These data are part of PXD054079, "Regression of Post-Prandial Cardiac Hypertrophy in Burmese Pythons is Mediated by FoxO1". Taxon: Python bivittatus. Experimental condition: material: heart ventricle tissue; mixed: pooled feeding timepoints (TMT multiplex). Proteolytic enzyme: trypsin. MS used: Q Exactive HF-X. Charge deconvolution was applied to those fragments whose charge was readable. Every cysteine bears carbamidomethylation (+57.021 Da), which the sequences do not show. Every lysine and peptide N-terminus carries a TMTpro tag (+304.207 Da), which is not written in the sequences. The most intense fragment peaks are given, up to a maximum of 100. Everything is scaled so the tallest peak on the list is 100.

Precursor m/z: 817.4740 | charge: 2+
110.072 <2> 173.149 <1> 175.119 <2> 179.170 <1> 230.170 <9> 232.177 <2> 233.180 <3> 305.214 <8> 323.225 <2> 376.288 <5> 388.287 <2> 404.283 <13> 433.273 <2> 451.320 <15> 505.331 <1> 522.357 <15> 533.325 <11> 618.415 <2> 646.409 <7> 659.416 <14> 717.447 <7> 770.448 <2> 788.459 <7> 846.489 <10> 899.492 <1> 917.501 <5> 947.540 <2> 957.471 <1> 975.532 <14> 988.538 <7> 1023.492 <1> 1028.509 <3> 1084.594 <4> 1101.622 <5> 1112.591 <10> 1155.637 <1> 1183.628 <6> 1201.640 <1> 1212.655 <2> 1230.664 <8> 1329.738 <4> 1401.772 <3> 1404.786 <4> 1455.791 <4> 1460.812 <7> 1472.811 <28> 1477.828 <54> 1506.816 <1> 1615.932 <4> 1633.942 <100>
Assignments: [(1633.942, "p"), (522.357, "y2"), (451.320, "y1"), (975.532, "b6"), (659.416, "y3"), (404.283, "b1"), (533.325, "b2"), (1112.591, "b7"), (846.489, "b5"), (305.214, "intact tag"), (1230.664, "y8"), (717.447, "b4"), (988.538, "y6"), (646.409, "b3"), (788.459, "y4"), (1183.628, "b8"), (917.501, "y5"), (1101.622, "y7"), (376.288, "a1"), (1084.594, "y7-NH3"), (110.072, "imm. H"), (1212.655, "y8-H2O"), (618.415, "a3"), (770.448, "y4-H2O"), (947.540, "a6"), (505.331, "a2"), (899.492, "y5-H2O"), (1155.637, "a8")]
What it could be:
- VELAEEHAK | confident
Modified residues: only the fixed ones
Theoretical neutral mass: 1632.9332 Da
Matched intensity: 67%
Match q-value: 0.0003
Source protein: Laminin subunit alpha-5 (LOC103055002, A0A9F2R8Z5)
Protein's organism: Python bivittatus